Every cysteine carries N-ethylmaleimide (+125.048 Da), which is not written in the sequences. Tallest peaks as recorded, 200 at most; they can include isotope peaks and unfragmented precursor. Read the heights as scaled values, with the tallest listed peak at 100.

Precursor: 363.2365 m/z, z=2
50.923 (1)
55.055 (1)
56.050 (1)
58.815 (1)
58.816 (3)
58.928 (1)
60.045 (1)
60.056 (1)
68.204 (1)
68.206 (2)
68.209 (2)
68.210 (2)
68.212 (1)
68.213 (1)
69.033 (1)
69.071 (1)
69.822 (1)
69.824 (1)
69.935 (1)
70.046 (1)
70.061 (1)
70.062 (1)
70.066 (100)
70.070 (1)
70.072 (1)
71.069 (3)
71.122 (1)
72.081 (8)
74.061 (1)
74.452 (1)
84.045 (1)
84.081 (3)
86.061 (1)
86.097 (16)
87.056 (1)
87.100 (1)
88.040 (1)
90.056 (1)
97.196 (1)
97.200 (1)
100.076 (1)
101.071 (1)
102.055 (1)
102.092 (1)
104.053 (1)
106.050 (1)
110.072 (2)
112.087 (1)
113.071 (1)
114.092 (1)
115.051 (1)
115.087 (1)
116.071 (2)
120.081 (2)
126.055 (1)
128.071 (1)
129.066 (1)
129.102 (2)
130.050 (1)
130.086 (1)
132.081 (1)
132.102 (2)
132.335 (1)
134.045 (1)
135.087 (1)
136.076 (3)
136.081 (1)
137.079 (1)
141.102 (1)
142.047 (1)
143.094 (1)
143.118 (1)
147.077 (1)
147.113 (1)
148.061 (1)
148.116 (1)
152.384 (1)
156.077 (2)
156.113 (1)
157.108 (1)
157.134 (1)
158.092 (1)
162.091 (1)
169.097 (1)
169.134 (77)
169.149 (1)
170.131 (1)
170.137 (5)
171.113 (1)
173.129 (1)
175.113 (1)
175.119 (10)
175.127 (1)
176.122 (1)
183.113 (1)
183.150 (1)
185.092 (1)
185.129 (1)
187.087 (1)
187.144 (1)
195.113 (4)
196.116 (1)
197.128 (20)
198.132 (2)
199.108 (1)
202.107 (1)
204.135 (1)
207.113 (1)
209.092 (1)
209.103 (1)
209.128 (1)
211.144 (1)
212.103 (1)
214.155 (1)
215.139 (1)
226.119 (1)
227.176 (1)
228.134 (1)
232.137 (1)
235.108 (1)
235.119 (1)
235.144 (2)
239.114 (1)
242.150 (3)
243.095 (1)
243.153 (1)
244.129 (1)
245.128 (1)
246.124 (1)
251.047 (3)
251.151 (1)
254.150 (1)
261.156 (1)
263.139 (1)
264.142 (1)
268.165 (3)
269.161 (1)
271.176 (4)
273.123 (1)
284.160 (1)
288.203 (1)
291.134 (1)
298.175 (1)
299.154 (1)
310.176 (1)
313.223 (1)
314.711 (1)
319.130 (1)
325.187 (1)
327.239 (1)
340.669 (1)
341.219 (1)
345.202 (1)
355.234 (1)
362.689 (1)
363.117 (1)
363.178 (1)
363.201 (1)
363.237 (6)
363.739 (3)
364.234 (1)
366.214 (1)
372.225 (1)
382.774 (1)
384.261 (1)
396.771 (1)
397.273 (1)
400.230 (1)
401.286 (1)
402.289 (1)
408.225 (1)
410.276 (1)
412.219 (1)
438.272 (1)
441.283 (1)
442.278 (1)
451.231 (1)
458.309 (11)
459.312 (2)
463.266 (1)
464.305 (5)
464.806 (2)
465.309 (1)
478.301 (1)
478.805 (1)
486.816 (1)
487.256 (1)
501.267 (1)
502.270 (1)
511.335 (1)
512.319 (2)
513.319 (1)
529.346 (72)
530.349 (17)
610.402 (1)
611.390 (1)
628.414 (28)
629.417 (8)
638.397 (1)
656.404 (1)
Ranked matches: {"PVAGLLR": "secure"}
Modifications: none | Formula: C33H60N10O8 | Calculated mass: 724.4596 Da | Error: -1.5 ppm | Bond coverage: 6 of 6 | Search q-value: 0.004 | Protein: Large ribosomal subunit protein eL13 (rpl-13, P91128) | Organism: Caenorhabditis elegans | Precursor neutral mass: 724.458 Da
Interpreted peaks: 70.066 (imm. P); 71.069 (imm. P iso1); 72.081 (imm. V); 86.097 (imm. L/I); 87.100 (imm. L/I iso1); 101.071 (internal AG-CO); 112.087 (imm. R-NH3); 129.066 (internal AG); 143.118 (internal VA-CO); 157.108 (y1-H2O); 158.092 (y1-NH3); 169.134 (a2); 170.137 (a2 iso1); 171.113 (internal VA); 175.119 (y1); 176.122 (y1 iso1); 197.128 (b2); 198.132 (b2 iso1); 227.176 (internal LL); 228.134 (internal VAG); 242.150 (internal AGL); 243.153 (internal AGL iso1); 268.165 (b3); 271.176 (y2-NH3); 288.203 (y2); 314.711 (y6++); 325.187 (b4); 341.219 (internal VAGL); 355.234 (internal AGLL); 363.237 (precursor++); 363.739 (precursor++ iso1); 384.261 (y3-NH3); 401.286 (y3); 402.289 (y3 iso1); 410.276 (a5); 438.272 (b5); 441.283 (y4-NH3); 458.309 (y4); 459.312 (y4 iso1); 512.319 (y5-NH3); 513.319 (y5-NH3 iso1); 529.346 (y5); 530.349 (y5 iso1); 611.390 (y6-NH3); 628.414 (y6); 629.417 (y6 iso1)

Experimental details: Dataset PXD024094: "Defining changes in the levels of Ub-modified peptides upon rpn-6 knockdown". The sample was prepared from Caenorhabditis elegans. Worms lysed in urea, trypsin digested, diGly (K-ε-GG) antibody enrichment of Ub-peptides, C18 StageTip cleanup, label-free LC-MS/MS on Q Exactive Plus. The sample: material: whole worms; genotype: wild type; time: day 5 of adulthood; extract: diGly (K-ε-GG) peptide enrichment; treatment: vector RNAi (control). Digest: trypsin. Which fragmentation method? HCD.